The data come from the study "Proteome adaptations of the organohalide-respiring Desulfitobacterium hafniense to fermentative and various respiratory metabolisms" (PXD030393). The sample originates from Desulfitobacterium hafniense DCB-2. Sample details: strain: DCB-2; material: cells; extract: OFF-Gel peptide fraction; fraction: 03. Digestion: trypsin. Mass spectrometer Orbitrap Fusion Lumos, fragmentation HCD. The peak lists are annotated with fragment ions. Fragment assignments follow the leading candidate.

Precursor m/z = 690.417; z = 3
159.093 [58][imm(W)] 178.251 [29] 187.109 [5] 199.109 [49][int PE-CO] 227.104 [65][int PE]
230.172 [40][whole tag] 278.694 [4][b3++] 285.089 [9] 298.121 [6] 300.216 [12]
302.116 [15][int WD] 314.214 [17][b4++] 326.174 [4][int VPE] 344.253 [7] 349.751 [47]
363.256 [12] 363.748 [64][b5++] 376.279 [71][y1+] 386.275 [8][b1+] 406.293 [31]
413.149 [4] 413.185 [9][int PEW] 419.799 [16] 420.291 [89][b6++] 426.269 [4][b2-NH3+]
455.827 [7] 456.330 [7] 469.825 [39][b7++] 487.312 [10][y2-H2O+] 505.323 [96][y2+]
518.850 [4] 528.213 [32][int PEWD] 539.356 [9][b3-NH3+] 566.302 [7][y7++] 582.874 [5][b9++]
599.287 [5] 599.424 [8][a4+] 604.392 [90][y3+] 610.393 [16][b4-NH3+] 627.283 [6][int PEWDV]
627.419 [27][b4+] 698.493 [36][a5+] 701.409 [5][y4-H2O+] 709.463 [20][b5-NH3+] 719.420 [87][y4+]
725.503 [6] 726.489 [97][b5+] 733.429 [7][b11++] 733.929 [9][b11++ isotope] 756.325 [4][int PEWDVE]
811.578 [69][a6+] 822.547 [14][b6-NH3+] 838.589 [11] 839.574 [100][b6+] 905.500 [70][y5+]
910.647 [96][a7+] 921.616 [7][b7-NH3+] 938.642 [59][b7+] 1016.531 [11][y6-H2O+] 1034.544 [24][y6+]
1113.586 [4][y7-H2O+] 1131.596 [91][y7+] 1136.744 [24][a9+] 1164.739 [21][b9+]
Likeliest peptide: [TMT6plex]-RGIAVIVPEWDVEK[TMT6plex] 0.99
PTMs: a TMT 6/10/11-plex tag on the N-terminus and a TMT 6/10/11-plex tag on K14
Elemental formula: C90[13C]8H159N21[15N]2O25
Monoisotopic mass: 2068.2087 Da
Intensity explained: 89%
Bonds covered: 12 of 13
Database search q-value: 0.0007
Source protein: Pyruvate:ferredoxin oxidoreductase (Dhaf_0054, B8FY18)
Protein positions: 677-690
Organism: Desulfitobacterium hafniense
Observed mass: 2068.229 Da